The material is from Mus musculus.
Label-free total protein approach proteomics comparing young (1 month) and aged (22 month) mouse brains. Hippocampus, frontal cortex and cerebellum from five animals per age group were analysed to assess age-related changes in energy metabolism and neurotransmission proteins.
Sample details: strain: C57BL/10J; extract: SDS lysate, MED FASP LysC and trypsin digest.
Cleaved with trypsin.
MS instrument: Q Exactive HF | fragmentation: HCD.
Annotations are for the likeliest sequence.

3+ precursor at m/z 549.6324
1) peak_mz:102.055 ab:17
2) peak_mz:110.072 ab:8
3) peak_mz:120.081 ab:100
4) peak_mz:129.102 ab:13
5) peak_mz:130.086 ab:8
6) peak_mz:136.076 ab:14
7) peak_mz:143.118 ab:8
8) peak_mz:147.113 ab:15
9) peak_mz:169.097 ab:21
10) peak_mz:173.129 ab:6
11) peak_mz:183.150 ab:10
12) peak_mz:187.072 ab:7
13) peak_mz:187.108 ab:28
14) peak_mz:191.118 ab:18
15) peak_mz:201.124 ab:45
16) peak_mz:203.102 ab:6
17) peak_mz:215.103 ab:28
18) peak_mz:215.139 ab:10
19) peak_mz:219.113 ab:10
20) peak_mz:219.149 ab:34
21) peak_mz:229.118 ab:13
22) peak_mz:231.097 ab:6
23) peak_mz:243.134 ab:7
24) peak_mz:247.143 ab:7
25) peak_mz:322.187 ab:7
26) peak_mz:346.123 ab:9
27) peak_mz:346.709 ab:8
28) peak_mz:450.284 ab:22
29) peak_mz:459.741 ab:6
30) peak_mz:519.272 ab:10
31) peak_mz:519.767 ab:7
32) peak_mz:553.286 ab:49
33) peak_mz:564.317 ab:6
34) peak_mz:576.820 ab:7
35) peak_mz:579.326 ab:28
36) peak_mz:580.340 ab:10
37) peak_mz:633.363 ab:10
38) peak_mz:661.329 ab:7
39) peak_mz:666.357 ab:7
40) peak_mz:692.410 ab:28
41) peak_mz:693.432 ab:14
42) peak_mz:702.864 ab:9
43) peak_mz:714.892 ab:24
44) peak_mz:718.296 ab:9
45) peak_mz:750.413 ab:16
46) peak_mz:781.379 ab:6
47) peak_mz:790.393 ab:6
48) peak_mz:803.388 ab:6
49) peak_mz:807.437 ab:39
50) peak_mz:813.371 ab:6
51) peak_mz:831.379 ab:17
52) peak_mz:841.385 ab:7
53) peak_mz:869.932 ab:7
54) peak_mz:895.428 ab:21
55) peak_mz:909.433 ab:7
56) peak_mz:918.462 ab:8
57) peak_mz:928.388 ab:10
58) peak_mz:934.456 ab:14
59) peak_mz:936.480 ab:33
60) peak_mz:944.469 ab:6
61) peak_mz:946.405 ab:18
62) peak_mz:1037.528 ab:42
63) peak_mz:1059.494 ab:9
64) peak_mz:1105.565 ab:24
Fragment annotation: y1 +K = 147.113; y10++ = 576.820; y11++ +L = 633.363; y12++ +Y = 714.892; y13++ +A = 750.413; b2 +FA = 219.113; y1-H2O = 129.102; y1-NH3 = 130.086; a2 = 191.118; internal LAH = 322.187; E immonium = 102.055; H immonium = 110.072; F immonium = 120.081; Y immonium = 136.076
Potential peptides:
1. FAYLGRLAHEVGWK: probable, 90%
PTMs: none
Elemental formula: C79H115N21O18
Bonds covered: 5 of 13
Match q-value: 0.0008
Observed mass: 1645.875 Da
Residues the ladder does not order: G5-W13
Probably mixed in: VDLENRCQSLTEDLEFRK, charge 4, m/z 549.53; its peaks: b2 = 215.103; y3 = 450.284; y4 = 579.326; y5 = 692.410; y6 = 807.437; y7 = 936.480; y8 = 1037.528